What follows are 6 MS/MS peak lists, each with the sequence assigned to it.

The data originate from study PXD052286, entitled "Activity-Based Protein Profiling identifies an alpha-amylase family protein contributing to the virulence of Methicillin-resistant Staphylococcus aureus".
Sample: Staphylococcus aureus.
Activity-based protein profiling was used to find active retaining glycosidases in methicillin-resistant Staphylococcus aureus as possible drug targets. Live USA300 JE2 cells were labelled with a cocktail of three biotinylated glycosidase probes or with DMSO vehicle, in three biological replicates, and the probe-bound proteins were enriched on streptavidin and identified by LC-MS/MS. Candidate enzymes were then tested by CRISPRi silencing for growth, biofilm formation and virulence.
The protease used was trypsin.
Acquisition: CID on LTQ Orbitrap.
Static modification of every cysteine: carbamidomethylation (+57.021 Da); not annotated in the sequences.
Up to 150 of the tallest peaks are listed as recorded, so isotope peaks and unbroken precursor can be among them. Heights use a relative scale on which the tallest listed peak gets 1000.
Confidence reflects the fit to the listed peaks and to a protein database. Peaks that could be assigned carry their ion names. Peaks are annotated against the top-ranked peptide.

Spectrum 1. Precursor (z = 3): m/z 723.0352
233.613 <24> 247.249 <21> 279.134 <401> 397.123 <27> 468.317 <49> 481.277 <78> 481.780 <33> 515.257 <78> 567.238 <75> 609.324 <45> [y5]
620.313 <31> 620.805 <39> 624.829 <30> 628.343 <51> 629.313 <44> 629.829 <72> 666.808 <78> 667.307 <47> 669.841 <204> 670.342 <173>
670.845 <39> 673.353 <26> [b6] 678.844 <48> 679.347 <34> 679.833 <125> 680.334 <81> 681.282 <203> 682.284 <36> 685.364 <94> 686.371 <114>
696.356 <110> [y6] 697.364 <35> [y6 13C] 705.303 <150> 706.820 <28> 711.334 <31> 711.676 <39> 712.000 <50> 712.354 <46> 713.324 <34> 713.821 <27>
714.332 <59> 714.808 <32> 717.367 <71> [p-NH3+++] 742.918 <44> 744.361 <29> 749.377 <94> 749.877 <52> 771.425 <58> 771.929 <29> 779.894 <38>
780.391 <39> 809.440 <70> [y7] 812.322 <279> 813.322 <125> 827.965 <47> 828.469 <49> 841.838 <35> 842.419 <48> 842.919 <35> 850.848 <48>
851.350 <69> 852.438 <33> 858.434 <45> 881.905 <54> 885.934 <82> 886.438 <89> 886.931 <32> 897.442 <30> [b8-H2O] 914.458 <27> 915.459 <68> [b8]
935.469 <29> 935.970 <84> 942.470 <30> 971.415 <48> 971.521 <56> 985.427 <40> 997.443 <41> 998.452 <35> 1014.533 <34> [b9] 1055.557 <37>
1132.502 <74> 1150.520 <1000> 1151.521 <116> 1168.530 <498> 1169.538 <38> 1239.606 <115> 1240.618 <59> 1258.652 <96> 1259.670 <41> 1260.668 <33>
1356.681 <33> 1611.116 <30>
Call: LPDYALNQVTNELSYADIK (prob. 0.90)
Chemical formula: C97H151N23O33 | Theoretical neutral mass: 2166.0845 Da | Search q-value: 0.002

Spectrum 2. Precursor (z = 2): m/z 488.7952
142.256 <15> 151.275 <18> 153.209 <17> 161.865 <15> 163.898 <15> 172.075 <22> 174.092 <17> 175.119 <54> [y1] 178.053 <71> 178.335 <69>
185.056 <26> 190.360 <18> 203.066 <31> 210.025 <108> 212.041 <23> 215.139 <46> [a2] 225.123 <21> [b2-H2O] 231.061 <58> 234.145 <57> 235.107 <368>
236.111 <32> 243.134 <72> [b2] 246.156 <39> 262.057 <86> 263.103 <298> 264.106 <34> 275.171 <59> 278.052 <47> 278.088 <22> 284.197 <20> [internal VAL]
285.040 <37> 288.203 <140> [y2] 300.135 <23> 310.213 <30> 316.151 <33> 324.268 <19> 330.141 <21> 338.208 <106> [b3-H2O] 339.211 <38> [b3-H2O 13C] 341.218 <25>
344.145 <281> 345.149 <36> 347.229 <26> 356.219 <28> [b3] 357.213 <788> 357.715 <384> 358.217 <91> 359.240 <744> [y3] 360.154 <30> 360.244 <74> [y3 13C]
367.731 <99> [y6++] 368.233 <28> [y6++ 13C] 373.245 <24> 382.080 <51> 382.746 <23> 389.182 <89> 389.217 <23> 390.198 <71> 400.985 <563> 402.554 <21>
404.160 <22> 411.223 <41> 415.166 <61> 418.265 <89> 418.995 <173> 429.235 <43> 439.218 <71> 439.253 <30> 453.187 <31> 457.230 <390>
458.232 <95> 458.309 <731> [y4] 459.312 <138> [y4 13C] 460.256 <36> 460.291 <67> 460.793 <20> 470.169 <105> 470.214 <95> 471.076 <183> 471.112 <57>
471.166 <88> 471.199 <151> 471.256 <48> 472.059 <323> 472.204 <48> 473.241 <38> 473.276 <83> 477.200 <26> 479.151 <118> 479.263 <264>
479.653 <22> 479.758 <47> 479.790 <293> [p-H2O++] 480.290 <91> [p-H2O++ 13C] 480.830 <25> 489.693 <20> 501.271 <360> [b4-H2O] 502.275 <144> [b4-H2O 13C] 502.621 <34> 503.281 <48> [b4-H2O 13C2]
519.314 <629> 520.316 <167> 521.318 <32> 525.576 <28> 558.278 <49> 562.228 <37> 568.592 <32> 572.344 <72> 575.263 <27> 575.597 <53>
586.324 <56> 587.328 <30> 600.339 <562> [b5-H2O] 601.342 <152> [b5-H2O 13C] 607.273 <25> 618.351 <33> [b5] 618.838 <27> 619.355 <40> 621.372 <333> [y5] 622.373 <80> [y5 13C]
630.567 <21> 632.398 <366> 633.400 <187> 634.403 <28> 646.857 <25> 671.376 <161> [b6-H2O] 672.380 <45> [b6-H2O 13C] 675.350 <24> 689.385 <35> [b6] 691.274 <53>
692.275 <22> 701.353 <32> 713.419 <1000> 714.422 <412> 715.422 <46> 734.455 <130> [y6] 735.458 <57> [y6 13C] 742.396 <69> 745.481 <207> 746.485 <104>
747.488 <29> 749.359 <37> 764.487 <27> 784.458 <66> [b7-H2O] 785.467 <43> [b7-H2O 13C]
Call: ELLYVALR (prob. 0.99)
Chemical formula: C46H77N11O12 | Theoretical neutral mass: 975.5753 Da | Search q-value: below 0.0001

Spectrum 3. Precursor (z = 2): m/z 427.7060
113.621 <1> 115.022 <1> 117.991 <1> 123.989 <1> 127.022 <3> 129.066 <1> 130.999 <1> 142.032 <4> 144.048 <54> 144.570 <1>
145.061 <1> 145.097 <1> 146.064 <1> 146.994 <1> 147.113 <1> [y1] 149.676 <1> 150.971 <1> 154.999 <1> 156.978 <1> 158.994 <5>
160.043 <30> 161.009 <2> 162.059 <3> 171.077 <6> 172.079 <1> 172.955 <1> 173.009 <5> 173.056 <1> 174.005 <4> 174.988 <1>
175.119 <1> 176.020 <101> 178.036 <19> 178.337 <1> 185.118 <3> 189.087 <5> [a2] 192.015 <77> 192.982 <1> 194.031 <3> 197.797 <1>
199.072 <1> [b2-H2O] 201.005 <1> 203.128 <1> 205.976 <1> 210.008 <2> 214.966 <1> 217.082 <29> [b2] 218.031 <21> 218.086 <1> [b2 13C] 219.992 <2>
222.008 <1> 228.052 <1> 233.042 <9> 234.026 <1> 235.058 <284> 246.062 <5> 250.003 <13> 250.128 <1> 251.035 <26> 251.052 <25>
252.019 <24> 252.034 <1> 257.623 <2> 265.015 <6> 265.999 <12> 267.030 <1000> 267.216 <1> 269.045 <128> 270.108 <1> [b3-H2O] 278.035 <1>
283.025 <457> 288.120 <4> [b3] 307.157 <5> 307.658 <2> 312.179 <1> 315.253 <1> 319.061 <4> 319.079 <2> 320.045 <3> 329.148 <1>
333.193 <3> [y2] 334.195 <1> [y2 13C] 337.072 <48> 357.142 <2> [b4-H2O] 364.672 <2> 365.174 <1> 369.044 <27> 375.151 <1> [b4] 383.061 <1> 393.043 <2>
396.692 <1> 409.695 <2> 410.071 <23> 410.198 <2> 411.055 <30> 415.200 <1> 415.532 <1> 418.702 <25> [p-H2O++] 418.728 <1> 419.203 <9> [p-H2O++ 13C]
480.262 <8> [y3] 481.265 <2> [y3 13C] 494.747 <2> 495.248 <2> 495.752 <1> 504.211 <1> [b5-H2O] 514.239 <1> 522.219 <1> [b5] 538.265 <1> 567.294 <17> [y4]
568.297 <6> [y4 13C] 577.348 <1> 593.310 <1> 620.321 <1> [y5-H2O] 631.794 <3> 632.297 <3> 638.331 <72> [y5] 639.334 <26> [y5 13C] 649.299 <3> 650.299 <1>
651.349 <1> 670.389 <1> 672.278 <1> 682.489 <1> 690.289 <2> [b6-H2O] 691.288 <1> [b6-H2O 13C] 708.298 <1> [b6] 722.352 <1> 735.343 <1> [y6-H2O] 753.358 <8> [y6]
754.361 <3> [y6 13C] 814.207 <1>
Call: TDASFWK (prob. 0.90)
Chemical formula: C40H55N9O12 | Theoretical neutral mass: 853.3970 Da | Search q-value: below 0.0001

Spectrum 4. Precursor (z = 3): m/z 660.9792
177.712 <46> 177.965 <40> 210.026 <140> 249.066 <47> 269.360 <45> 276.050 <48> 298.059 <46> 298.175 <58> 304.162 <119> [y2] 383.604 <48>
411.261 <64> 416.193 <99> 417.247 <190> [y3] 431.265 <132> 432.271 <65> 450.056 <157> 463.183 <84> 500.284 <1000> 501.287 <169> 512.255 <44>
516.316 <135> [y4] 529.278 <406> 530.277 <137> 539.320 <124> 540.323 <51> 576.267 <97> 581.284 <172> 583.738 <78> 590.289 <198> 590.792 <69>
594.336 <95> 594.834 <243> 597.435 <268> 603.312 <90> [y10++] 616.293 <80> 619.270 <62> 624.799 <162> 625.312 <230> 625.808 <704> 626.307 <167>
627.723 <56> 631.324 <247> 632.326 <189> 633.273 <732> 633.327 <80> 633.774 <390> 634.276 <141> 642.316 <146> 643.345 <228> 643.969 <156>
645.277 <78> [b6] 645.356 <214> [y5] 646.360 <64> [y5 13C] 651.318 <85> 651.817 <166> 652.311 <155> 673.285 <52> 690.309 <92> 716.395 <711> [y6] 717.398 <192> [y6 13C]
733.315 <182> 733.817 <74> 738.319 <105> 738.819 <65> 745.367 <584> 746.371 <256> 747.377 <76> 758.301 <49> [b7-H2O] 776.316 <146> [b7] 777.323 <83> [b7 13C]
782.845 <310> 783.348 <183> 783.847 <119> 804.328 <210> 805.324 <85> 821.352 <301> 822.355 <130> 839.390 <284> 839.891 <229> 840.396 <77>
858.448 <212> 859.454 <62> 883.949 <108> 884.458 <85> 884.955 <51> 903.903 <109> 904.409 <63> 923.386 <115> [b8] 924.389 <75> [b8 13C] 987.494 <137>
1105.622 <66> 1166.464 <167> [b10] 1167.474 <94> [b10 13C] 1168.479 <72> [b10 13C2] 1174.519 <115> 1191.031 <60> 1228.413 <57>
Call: PTEDTTMFDQVAEVIER (prob. 0.99)
Chemical formula: C84H133N21O32S | Theoretical neutral mass: 1979.9146 Da | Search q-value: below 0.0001

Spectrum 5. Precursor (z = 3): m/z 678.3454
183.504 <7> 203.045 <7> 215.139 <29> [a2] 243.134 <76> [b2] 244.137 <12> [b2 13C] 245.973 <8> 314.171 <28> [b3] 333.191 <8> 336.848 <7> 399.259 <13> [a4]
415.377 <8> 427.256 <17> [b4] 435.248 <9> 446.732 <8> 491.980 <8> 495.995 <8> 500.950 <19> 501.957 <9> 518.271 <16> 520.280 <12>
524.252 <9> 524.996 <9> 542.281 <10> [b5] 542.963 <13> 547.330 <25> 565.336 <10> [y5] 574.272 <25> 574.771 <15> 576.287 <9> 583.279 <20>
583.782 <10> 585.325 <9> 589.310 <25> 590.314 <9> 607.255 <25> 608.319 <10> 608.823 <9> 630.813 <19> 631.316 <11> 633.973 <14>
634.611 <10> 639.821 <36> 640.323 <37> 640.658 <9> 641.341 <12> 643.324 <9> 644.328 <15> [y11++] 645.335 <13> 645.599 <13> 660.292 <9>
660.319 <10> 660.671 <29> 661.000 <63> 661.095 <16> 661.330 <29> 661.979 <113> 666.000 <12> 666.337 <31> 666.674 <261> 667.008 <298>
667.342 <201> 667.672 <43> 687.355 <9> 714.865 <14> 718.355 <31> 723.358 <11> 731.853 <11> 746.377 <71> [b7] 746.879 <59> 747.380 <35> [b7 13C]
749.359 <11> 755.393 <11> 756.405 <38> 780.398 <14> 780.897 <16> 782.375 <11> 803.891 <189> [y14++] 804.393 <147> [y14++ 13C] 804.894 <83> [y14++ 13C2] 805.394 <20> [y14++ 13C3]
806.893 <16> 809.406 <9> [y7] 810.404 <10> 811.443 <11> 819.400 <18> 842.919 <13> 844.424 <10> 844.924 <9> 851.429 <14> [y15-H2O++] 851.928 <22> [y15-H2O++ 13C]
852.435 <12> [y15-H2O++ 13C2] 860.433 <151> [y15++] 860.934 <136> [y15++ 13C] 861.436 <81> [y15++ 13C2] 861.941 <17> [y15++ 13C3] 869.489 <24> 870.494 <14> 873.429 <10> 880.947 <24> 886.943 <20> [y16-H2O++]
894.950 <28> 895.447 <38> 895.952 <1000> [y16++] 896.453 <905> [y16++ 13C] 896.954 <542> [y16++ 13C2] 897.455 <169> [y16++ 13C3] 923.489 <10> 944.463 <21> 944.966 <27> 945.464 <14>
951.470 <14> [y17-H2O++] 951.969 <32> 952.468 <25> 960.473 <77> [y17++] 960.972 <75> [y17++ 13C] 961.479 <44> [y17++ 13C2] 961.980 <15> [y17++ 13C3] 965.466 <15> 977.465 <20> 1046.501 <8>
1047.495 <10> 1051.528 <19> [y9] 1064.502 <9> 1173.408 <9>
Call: LEAIDGFHVEIDEATFVK (prob. 0.90)
Chemical formula: C93H141N21O30 | Theoretical neutral mass: 2032.0153 Da | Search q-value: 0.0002

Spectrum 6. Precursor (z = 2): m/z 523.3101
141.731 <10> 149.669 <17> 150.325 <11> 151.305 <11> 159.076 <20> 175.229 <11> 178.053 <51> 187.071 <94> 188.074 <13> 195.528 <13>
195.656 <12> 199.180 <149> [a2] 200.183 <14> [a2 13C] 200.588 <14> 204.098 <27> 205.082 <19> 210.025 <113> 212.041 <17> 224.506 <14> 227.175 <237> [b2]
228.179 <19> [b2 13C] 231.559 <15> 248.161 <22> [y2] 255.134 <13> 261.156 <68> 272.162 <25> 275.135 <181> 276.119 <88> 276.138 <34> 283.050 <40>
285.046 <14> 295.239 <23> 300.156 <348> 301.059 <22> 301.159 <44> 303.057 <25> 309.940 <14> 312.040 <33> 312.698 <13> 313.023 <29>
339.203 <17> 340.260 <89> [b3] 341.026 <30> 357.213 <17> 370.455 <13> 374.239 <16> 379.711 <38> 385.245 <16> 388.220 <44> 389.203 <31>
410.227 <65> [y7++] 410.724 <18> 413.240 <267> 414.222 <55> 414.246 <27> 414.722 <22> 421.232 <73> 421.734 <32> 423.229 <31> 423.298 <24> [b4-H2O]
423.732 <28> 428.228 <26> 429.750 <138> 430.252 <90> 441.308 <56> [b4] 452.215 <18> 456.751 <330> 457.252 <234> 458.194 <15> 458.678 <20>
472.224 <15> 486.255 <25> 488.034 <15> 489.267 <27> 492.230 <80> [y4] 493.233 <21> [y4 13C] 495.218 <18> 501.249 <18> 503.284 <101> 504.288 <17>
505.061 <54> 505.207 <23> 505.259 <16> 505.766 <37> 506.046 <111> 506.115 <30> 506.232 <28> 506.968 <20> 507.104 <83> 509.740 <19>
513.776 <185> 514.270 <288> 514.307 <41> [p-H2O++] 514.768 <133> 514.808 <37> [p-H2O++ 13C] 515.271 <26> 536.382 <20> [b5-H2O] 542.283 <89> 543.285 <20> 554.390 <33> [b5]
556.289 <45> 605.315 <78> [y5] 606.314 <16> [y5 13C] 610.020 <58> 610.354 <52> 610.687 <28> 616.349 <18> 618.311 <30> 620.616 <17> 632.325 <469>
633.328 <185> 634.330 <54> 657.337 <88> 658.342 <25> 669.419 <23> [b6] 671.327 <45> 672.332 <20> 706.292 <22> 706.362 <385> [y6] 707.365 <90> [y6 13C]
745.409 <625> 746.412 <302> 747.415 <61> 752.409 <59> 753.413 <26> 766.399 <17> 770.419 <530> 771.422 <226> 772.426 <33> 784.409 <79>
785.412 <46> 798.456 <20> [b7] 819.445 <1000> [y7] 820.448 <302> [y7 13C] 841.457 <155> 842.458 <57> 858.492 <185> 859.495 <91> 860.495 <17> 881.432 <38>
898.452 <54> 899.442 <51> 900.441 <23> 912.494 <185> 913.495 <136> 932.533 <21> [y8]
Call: LLITLDETK (prob. 0.99)
Chemical formula: C47H84N10O16 | Theoretical neutral mass: 1044.6067 Da | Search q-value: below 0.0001